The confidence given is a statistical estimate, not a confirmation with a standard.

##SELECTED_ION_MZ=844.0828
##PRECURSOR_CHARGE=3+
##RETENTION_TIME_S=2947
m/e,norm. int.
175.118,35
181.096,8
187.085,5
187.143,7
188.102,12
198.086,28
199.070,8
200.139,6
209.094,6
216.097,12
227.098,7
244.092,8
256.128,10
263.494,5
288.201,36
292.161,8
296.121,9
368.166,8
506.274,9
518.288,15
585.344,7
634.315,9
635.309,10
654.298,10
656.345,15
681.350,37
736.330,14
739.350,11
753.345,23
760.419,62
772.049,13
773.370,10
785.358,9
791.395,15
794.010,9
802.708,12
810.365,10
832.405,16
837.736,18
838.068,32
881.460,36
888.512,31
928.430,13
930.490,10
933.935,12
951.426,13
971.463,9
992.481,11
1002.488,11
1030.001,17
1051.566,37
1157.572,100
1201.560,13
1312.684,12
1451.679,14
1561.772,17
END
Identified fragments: 175.118 [y1 +R], 288.201 [y2 +L], 760.419 [y6], 888.512 [y7 +K], 1051.566 [y8 +Y], 656.345 [y10^2 +PY], 1561.772 [y12 +YS], 1030.001 [y16^2], 1157.572 [y19^2 +PAS], 772.049 [y19^3], 216.097 [b2 +QS], 992.481 [b17^2], 198.086 [b2-H2O], 199.070 [b2-NH3], 296.121 [b3-NH3], 951.426 [b9-NH3], 188.102 [a2], 837.736 [precursor-H2O^3], 838.068 [precursor-NH3^3], 256.128 [int(SPA)]
Peptide call: QSPASPERDYSPYYKTIEELR via the M+1 peak (0.90)
PTMs: none
Theoretical neutral mass: 2528.2183 Da
Bonds covered: 10 of 20
Protein: Keratin, type I cytoskeletal 13 (KRT13, P13646)
Protein's organism: Homo sapiens

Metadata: The biological source of the sample is Homo sapiens. Conditions of this sample: material: urine; method: MStern blot, Q Exactive, 75 min gradient, DDA. The digesting enzyme was trypsin. MS/MS fragmentation: HCD.